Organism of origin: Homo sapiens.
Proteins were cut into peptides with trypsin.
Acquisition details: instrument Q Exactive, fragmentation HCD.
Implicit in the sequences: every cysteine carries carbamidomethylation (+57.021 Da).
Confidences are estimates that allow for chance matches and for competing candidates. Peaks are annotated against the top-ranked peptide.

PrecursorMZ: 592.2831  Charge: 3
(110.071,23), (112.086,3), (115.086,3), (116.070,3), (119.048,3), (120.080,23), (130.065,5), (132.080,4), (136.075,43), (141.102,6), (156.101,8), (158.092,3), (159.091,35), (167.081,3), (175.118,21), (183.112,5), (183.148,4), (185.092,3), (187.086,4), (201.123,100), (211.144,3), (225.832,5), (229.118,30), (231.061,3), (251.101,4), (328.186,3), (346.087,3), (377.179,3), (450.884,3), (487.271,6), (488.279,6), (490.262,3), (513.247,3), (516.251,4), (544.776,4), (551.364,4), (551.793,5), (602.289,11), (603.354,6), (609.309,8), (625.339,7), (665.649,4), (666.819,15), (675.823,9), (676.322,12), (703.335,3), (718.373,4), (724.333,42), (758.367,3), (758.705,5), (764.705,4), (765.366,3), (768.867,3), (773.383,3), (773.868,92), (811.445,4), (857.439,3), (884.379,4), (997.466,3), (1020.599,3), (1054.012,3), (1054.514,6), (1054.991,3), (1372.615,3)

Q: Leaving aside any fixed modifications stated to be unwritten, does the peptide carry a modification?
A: Yes, the peptide has deamidation on N6.

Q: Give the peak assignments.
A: 112.086 imm R-NH3 | 158.092 y(1)-NH3 | 175.118 y(1) | 201.123 a(2) | 229.118 b(2) | 231.061 int DD | 328.186 b(3) | 346.087 int DDN(+0.98) | 377.179 y(3) | 487.271 y(8)++ | 490.262 y(4) | 516.251 y(13)+++ | 551.793 y(9)++ | 603.354 y(5) | 609.309 y(10)++ | 666.819 y(11)++ | 718.373 y(6) | 724.333 y(12)++ | 765.366 y(13)-NH3++ | 773.868 y(13)++ | 857.439 y(7)-NH3

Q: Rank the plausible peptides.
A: {"DIVDDN(+0.98)EVRDLISDR": "very high, 99%"}